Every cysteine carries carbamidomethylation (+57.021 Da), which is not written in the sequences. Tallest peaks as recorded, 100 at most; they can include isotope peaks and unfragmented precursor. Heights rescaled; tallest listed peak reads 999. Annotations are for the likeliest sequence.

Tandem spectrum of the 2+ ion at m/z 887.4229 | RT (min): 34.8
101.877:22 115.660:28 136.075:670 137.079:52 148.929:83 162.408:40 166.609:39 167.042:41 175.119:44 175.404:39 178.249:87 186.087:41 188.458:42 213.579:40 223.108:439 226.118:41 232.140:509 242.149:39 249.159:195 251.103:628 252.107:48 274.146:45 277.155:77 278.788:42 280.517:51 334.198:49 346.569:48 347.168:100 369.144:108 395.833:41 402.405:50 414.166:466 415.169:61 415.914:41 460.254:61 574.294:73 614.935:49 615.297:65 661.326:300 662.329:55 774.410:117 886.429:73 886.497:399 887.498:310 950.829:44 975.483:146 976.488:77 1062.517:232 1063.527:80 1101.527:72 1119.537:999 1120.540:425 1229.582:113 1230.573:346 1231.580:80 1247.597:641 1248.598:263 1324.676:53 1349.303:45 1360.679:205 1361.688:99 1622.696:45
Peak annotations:
* 136.08 = imm Y
* 137.08 = imm Y+i
* 175.12 = y1
* 186.09 = QG internal
* 223.11 = a2
* 232.14 = y2
* 242.15 = IQ internal
* 249.16 = YI-CO internal
* 251.10 = b2
* 252.11 = b2+i
* 277.16 = YI internal
* 347.17 = y3
* 414.17 = b3
* 415.17 = b3+i
* 460.25 = y4
* 574.29 = y5
* 615.30 = y12-H2O^2
* 661.33 = y6
* 662.33 = y6+i
* 774.41 = y7
* 975.48 = y9
* 976.49 = y9+i
* 1062.52 = y10
* 1063.53 = y10+i
* 1101.53 = y11-H2O
* 1119.54 = y11
* 1120.54 = y11+i
* 1229.58 = y12-H2O
* 1230.57 = y12-NH3
* 1231.58 = y12-NH3+i
* 1247.60 = y12
* 1248.60 = y12+i
* 1360.68 = y13
* 1361.69 = y13+i
First choice: SYYIQGSSNISNLDGR (0.99)
Modified residues: none
Calculated monoisotopic mass: 1772.8329 Da
Precursor error: -1.0 ppm
Matched intensity: 80%
Backbone bonds with an ion: 13 of 15
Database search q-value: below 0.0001
Measured neutral mass: 1772.831 Da
Order taken from the database: S1-Y2, S8-N9

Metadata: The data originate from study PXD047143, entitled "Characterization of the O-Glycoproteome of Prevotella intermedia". Sample source (organism): Prevotella intermedia ATCC 25611 = DSM 20706. Sample details: strain: ATCC 25611. Cleaved with trypsin. The data come from Orbitrap Fusion Lumos.